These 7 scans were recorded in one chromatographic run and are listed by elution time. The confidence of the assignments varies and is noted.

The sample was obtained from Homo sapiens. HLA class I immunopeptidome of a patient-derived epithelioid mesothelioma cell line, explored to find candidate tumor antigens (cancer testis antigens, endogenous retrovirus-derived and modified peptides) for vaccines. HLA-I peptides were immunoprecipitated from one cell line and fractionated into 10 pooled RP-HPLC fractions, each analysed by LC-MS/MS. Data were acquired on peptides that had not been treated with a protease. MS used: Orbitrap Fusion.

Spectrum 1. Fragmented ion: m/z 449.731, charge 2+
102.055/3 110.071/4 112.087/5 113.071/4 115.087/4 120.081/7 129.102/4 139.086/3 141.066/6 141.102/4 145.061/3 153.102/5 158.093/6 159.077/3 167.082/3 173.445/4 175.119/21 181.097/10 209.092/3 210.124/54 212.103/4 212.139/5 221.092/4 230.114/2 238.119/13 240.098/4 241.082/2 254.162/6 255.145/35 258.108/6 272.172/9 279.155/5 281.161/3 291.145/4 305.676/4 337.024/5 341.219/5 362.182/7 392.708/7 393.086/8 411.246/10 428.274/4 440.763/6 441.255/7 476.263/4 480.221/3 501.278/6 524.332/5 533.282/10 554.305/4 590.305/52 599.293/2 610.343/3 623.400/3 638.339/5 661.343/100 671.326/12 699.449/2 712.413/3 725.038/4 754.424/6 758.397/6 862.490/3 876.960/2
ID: no confident match

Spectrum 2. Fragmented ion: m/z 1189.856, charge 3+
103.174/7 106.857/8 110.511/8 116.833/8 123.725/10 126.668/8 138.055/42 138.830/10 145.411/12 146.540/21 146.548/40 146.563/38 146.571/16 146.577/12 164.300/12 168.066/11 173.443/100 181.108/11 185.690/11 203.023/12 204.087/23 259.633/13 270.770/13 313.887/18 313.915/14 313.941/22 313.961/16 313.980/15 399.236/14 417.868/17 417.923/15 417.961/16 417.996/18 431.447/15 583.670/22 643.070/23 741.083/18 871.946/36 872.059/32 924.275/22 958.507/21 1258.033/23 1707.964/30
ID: unidentified

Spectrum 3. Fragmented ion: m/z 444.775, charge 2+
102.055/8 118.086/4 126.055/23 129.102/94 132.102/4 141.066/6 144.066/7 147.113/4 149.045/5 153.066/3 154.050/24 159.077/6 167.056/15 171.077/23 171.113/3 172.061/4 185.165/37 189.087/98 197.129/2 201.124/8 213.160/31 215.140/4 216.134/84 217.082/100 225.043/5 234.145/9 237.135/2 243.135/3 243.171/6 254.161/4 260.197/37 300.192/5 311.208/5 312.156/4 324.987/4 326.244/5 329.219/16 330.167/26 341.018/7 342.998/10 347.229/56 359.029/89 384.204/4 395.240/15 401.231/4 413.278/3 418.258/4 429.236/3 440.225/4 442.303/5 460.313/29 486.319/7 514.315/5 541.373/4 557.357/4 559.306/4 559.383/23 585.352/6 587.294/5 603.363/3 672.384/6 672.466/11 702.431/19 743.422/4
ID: SELVISKI (prob. 95%)
Fragment assignments:
102.06,imm. E
132.10,y1
189.09,a2
217.08,b2
243.17,y2-NH3
260.20,y2
300.19,internal VIS
312.16,b3-H2O
326.24,internal LVI
329.22,y3-H2O
330.17,b3
347.23,y3
413.28,internal LVIS
429.24,b4
442.30,y4-H2O
460.31,y4
541.37,y5-H2O
559.38,y5
672.47,y6

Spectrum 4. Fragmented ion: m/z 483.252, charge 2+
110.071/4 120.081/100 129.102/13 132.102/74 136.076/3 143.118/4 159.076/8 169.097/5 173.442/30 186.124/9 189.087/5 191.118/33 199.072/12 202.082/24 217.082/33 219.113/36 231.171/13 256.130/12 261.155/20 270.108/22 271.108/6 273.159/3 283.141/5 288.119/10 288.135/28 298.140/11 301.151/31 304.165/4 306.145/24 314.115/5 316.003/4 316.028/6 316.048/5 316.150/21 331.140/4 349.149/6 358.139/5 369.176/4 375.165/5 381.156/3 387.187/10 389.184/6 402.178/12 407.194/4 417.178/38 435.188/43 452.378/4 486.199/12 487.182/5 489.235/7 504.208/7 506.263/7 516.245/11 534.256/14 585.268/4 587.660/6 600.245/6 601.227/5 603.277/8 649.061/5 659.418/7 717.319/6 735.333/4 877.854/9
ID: FASEVSNVL (prob. 95%)
Fragment assignments:
120.08,imm. F
132.10,y1
159.08,internal AS
189.09,internal SE-CO
191.12,a2
199.07,internal SE-H2O
202.08,internal SN
217.08,internal SE
219.11,b2
231.17,y2
270.11,internal ASE-H2O
283.14,internal VSN-H2O
288.12,internal ASE
288.14,b3-H2O
298.14,internal SEV-H2O
301.15,internal VSN
306.15,b3
316.15,internal SEV
387.19,internal ASEV
407.19,a4
417.18,b4-H2O
435.19,b4
506.26,a5
516.25,b5-H2O
534.26,b5
603.28,b6-H2O
717.32,b7-H2O
735.33,b7

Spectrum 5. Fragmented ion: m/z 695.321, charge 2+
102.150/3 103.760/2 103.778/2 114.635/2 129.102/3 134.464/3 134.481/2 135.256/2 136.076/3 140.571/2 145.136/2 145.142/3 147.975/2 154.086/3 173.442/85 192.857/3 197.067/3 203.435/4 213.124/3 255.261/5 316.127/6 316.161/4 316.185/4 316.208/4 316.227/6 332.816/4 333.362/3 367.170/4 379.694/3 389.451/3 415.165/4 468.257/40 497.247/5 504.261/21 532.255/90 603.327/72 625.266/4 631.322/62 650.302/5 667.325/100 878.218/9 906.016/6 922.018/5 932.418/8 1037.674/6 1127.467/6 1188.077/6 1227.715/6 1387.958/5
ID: not identified

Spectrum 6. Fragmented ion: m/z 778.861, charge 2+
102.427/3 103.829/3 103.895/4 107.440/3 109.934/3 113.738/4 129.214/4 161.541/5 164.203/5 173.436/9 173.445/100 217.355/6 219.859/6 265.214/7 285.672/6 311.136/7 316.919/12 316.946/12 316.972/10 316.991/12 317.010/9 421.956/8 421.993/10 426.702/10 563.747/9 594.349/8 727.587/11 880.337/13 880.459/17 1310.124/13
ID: unassigned

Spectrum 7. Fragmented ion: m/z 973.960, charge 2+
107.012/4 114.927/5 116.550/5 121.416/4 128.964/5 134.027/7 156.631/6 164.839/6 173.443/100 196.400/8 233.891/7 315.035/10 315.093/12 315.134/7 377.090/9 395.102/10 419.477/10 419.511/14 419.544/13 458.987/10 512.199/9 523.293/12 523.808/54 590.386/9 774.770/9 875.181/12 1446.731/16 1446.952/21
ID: no reliable match